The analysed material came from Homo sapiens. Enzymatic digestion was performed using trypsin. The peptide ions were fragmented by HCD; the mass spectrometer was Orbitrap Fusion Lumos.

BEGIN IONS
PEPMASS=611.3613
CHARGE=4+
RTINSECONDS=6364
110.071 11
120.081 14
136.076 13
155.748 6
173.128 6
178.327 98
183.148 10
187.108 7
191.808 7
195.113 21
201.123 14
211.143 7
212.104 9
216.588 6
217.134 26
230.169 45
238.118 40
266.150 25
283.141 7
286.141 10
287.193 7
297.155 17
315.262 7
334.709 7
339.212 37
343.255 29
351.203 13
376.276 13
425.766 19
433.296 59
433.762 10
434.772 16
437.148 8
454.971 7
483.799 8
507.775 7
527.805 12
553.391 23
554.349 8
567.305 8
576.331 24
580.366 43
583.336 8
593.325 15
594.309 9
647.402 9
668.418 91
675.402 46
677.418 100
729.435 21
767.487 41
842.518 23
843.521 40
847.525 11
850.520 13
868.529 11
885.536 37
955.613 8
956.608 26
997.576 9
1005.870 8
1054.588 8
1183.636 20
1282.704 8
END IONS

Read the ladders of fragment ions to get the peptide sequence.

The precursor's neutral mass is 2441.416 Da, given m/z 611.3613 and charge 4+.

The y-ion series, read from the C-terminus, with a start of 19.018 (water plus a proton):
y1 376.276: +357.258 = K(+229.16)
y2 433.296: +57.020 = G
y3 580.366: +147.070 = F
y4 677.418: +97.052 = P
y6 847.525: +170.107 = tentatively A + V, or G + L/I, order unknown
How far from the last y ion to MH+? 1594.90 = a gap that this step does not resolve

Stepping through the b ions from the N-terminus, beginning from a proton (1.007):
b1 343.255: +342.248 = L/I with the terminal +229.16
b3 553.391: +210.136 = tentatively L/I + P, order unknown
b4 668.418: +115.027 = D
b5 767.487: +99.069 = V
b6 868.529: +101.042 = T
b7 997.576: +129.047 = E
b8 1054.588: +57.012 = G
b9 1183.636: +129.048 = E
b10 1282.704: +99.068 = V

Between the cleavages of b 1282.704 and y 847.525, by the precursor mass: 313.20 = a gap that this step does not resolve

Sequence with mass gaps: [TMT6plex]-L[gap 210.136]DVTEGEV[gap 313.20][gap 170.107]PFGK[TMT6plex]. Read L as L or I.

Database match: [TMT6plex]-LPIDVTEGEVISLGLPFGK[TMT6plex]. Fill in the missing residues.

PI weighs 210.137, for the gap of 210.136.
ISL weighs 313.200, for the gap of 313.20.
GL weighs 170.106, for the gap of 170.107.
Peptide mass: 2441.419 Da (calculated).

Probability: 99%
Peak labels:
ion	m/z
y1	376.276
y2	433.296
y3	580.366
y4	677.418
y4²⁺	339.212
y6	847.525
b1	343.255
b3	553.391
b4	668.418
b5	767.487
b6	868.529
b7	997.576
b8	1054.588
b9	1183.636
b10	1282.704
b6-H2O	850.520
a1	315.262
int VT-CO	173.128
int PI-CO	183.148
int VT	201.123
int PI	211.143
int GEV	286.141
Imm-F	120.081
whole tag	230.169